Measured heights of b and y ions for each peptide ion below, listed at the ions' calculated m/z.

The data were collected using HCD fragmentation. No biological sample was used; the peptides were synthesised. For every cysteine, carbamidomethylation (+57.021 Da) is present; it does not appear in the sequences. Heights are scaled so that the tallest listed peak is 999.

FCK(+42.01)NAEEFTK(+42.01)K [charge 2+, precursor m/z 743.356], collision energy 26
147.1128	180	y1
308.1064	649	b2
317.2183	340	y2
418.2660	400	y3
478.2119	519	b3
565.3344	350	y4
589.8062	280	y9^2
592.2548	150	b4
663.2919	190	b5
669.8215	789	y10^2
694.3770	360	y5
792.3345	60	b6
823.4196	500	y6
894.4567	509	y7
921.3771	60	b7
1008.4996	979	y8
1068.4456	40	b8
1169.4932	20	b9
1178.6052	999	y9
1338.6359	40	y10
1339.5988	20	b10

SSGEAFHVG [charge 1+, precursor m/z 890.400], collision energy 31
312.1666	799	y3
361.1354	50	b4
432.1725	120	b5
459.2350	150	y4
530.2722	100	y5
579.2409	110	b6
716.2998	999	b7
815.3682	579	b8

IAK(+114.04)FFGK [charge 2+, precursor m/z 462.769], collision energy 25
147.1128	100	y1
185.1284	300	b2
204.1343	210	y2
351.2027	130	y3
370.7081	140	y5^2
406.2267	250	y6^2
427.2664	210	b3
498.2711	300	y4
574.3348	80	b4
721.4032	110	b5
740.4090	919	y5
778.4246	40	b6
811.4461	999	y6

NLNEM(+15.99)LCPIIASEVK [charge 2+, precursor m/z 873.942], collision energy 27
147.1128	70	y1
228.1343	330	b2
246.1812	100	y2
342.1772	110	b3
375.2238	50	y3
462.2558	190	y4
471.2198	150	b4
508.7759	20	y9^2
533.2930	460	y5
618.2552	120	b5
638.8356	60	y11^2
646.3770	240	y6
703.3569	70	y12^2
731.3392	120	b6
759.4611	20	y7
760.3784	180	y13^2
816.9204	40	y14^2
856.5139	999	y8
891.3699	100	b7
1016.5445	789	y9
1101.5067	50	b9
1129.6285	480	y10
1214.5908	40	b10
1276.6639	280	y11
1405.7065	250	y12
1519.7495	170	y13

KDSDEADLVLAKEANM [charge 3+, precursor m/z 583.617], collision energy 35
150.0583	280	y1
244.1292	90	b2
264.1013	60	y2
331.1612	30	b3
388.7022	20	y7^2
437.6931	30	b8^2
446.1881	100	b4
464.1810	20	y4
575.2308	210	b5
592.2759	290	y5
646.2679	260	b6
663.3130	450	y6
707.8566	40	b13^2
761.2948	999	b7
776.3971	440	y7
800.3967	20	b15^2
874.3788	709	b8
973.4473	330	b9
1086.5314	40	b10
1157.5685	60	b11

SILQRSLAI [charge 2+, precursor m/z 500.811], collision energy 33
132.1019	230	y1
201.1234	250	b2
203.1390	170	y2
314.2074	30	b3
343.2032	10	b6^2
400.7531	20	y7^2
457.2951	10	y8^2
559.3562	100	y5
598.3671	110	b5
685.3992	110	b6
687.4148	370	y6
798.4832	180	b7
800.4988	999	y7
869.5203	200	b8

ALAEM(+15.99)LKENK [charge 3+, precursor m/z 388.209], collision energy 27
147.1128	140	y1
185.1284	390	b2
261.1557	250	y2
389.7100	220	y6^2
390.1983	140	y3
454.2313	210	y7^2
489.7499	999	y8^2
518.2933	170	y4
546.2919	150	y9^2
631.3774	180	y5
778.4128	280	y6
907.4553	40	y7